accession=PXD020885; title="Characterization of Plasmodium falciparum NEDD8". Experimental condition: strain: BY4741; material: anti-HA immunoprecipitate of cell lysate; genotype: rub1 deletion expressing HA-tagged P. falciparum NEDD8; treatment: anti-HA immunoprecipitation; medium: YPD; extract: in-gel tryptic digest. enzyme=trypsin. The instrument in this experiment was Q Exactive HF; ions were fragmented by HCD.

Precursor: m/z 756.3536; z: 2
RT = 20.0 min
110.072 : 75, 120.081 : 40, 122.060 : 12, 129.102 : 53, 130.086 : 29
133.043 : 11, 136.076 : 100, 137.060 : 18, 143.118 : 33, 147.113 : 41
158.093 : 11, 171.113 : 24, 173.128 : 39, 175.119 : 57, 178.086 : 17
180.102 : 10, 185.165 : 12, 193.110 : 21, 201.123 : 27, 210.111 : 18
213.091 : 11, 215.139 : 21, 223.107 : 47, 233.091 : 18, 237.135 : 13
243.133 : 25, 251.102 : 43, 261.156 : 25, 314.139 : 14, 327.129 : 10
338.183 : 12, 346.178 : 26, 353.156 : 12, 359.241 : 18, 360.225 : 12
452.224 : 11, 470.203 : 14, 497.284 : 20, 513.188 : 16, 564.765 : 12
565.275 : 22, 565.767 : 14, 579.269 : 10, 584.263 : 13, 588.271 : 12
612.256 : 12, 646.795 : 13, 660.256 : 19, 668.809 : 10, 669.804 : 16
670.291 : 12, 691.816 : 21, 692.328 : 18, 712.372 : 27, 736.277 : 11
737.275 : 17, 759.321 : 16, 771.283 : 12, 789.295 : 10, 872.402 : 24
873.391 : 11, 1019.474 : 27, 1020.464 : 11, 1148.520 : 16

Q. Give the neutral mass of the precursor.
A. With 1.00728 as the proton mass, (m/z − 1.00728) × 2 = 1510.693 Da.

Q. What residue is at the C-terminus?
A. Lysine (K).

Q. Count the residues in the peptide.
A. The peptide is 13 residues long.

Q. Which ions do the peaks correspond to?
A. {"y1+": 147.113, "y2+": 261.156, "y3+": 360.225, "y4+": 497.284, "y7+": 712.372, "y8+": 872.402, "y9+": 1019.474, "y10+": 1148.520, "b2+": 251.102, "y1-H2O+": 129.102, "y1-NH3+": 130.086, "b2-H2O+": 233.091, "b3-H2O+": 346.178, "a2+": 223.107, "internal SI-CO": 173.128, "internal SI": 201.123, "internal IE-CO": 215.139, "internal HV": 237.135, "internal IE": 243.133, "internal THV": 338.183, "internal GGTH": 353.156, "internal THVN": 452.224, "imm H": 110.072, "imm F": 120.081, "imm C(cam)": 133.043, "imm Y": 136.076}

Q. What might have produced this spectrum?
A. YSIEFC(cam)GGTHVNK
Chance of being right: 0.99

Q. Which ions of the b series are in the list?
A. b2.

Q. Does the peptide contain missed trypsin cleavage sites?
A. The peptide contains none.